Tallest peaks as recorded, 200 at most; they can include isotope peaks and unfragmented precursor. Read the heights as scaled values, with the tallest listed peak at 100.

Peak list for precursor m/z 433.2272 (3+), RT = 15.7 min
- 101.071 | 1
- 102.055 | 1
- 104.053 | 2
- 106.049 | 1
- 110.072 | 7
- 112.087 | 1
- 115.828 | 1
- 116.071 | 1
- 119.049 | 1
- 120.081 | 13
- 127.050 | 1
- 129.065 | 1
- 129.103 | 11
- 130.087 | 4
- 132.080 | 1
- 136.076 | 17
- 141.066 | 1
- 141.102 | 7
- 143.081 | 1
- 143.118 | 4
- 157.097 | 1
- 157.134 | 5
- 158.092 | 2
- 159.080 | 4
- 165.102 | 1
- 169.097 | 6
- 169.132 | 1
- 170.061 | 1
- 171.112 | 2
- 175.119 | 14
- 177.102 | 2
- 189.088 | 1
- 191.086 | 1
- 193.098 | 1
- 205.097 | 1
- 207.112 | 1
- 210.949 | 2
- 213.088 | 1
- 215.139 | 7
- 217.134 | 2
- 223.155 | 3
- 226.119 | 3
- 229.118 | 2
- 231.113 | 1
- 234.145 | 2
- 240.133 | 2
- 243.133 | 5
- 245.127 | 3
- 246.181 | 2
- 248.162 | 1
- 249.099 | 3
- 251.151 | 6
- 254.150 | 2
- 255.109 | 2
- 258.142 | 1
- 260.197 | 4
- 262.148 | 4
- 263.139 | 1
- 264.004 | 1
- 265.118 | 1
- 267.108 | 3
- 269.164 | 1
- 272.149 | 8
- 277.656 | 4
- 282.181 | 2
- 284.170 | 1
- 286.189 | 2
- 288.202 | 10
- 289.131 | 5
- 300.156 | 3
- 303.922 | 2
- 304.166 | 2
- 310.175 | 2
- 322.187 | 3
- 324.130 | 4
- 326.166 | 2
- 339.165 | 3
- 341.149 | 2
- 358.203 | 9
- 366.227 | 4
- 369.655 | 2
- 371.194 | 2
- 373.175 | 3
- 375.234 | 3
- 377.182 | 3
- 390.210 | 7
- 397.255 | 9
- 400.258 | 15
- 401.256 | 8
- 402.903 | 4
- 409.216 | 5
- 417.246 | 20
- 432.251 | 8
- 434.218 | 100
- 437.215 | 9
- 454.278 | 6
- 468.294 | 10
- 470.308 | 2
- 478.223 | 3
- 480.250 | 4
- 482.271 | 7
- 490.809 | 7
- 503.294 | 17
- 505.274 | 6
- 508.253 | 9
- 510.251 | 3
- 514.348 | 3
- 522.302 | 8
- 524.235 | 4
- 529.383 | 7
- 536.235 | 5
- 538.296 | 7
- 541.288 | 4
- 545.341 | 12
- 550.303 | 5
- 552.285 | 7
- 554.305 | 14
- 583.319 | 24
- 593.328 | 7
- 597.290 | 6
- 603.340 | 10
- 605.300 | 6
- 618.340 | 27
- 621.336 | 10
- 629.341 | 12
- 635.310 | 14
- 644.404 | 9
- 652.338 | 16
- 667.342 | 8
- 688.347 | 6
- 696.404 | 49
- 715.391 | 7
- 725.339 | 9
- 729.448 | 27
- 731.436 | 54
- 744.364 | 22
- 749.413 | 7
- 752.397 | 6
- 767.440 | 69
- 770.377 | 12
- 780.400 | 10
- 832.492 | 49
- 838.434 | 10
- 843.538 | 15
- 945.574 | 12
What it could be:
- DRPLFDHELR [99%]
Formula: C57H88N18O17; Calculated monoisotopic mass: 1296.6575 Da; Precursor error: +1.8 ppm; Precursor neutral mass: 1296.660 Da; Residues whose order the peaks leave open: D1-L4
Peak identities:
175.119 y1
288.202 y2
417.246 y3
554.305 y4
277.656 y4 2+
482.271 b4
629.341 b5
744.364 b6
158.092 y1-NH3
326.166 y5-H2O 2+
255.109 b2-NH3
454.278 a4
102.055 E immonium
110.072 H immonium
112.087 R-NH3 immonium
120.081 F immonium

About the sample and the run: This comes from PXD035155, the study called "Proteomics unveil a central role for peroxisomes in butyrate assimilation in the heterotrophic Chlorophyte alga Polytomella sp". The origin of the sample is Polytomella sp. SAG 198.80. The sample: strain: SAG 198.80; material: cells; medium: HAP medium with acetate (1 gC/L); time: exponential growth phase. The peptides result from digestion with trypsin. Which instrument? Q Exactive HF.